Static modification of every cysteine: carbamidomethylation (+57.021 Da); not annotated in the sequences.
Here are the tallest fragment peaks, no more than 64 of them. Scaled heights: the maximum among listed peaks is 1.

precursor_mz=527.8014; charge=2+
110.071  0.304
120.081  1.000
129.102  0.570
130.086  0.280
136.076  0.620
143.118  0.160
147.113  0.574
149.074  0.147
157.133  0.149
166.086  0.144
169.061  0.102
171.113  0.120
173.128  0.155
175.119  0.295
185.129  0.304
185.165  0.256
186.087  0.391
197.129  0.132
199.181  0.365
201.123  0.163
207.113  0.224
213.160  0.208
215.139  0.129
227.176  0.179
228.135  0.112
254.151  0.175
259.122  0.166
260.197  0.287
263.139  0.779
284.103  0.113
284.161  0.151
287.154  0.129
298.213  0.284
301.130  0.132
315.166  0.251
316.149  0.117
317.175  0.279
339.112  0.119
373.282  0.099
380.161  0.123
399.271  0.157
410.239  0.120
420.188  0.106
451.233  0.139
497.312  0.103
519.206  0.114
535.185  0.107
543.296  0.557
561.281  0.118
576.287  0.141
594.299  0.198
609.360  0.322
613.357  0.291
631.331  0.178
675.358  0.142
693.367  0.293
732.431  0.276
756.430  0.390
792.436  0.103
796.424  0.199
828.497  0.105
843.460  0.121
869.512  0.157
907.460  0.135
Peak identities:
y1 +K: 147.113
y2 +I: 260.197
y5 +YSV: 609.360
y6 +F: 756.430
y7 +I: 869.512
b2 +AN: 186.087
y1-H2O: 129.102
y1-NH3: 130.086
y4-NH3^2: 215.139
b2-NH3: 169.061
imm(F): 120.081
imm(Y): 136.076
Leading candidate: ANIFYSVIK - 0.99
Modifications: none; Calculated monoisotopic mass: 1053.5859 Da; Error: +2.2 ppm; Explained intensity: 32%; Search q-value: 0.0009; Precursor neutral mass: 1053.588 Da; Peptide ends: one end was not made by the enzyme; Order taken from the database: A1-N2, Y5-V7

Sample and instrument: Digested with trypsin. Run on Orbitrap Exploris 480.